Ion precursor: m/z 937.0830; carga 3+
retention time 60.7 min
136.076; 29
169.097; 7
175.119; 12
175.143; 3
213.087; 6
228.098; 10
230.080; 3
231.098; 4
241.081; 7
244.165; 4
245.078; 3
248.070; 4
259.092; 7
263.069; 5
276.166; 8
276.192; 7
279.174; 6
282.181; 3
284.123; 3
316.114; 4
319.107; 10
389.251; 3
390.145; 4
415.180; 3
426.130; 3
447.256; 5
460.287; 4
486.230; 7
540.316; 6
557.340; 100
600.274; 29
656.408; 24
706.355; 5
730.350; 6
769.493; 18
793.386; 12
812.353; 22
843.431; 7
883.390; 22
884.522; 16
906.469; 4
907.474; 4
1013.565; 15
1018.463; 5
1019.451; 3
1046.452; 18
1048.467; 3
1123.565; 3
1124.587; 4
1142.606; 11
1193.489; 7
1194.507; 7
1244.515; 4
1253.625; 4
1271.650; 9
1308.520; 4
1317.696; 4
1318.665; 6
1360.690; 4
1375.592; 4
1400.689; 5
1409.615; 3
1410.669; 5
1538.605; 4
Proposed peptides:
1) AREENPDAYM[Oxidation]DTEEEEDLVPAITR (confidence 99%)
Calculated mass: 2808.2396 Da; Error: -4.4 ppm; Intensity explained: 76%; Backbone bonds with an ion: 19 of 23; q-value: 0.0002; Protein match: Cell division cycle protein 48 (PTSG_01991, F2TZJ8); Protein's organism: Salpingoeca rosetta; Measured neutral mass: 2808.227 Da
Fragment matches:
136.076; 29 immonium Y
169.097; 7 internal PA
175.119; 12 y1
175.143; 3 n/a
213.087; 6 internal PD
228.098; 10 n/a
230.080; 3 n/a
231.098; 4 internal TE
241.081; 7 internal EE-H2O
244.165; 4 n/a
245.078; 3 internal ED
248.070; 4 n/a
259.092; 7 internal EE
263.069; 5 internal M[Oxidation]D
276.166; 8 y2
276.192; 7 n/a
279.174; 6 y5^2+
282.181; 3 internal PAI
284.123; 3 internal PDA
316.114; 4 n/a
319.107; 10 n/a
389.251; 3 y3
390.145; 4 n/a
415.180; 3 n/a
426.130; 3 internal YM[Oxidation]D
447.256; 5 n/a
460.287; 4 y4
486.230; 7 b4
540.316; 6 y5-NH3
557.340; 100 y5
600.274; 29 b5
656.408; 24 y6
706.355; 5 n/a
730.350; 6 n/a
769.493; 18 y7
793.386; 12 n/a
812.353; 22 b7
843.431; 7 n/a
883.390; 22 b8
884.522; 16 y8
906.469; 4 n/a
907.474; 4 n/a
1013.565; 15 y9
1018.463; 5 a9
1019.451; 3 n/a
1046.452; 18 b9
1048.467; 3 n/a
1123.565; 3 n/a
1124.587; 4 y10-H2O
1142.606; 11 y10
1193.489; 7 b10
1194.507; 7 n/a
1244.515; 4 b11-CH4SO
1253.625; 4 y11-H2O
1271.650; 9 y11
1308.520; 4 b11
1317.696; 4 n/a
1318.665; 6 n/a
1360.690; 4 n/a
1375.592; 4 n/a
1400.689; 5 y12
1409.615; 3 n/a
1410.669; 5 n/a
1538.605; 4 b13

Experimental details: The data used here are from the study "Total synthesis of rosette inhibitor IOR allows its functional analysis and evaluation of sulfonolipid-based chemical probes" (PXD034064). Digestion: trypsin.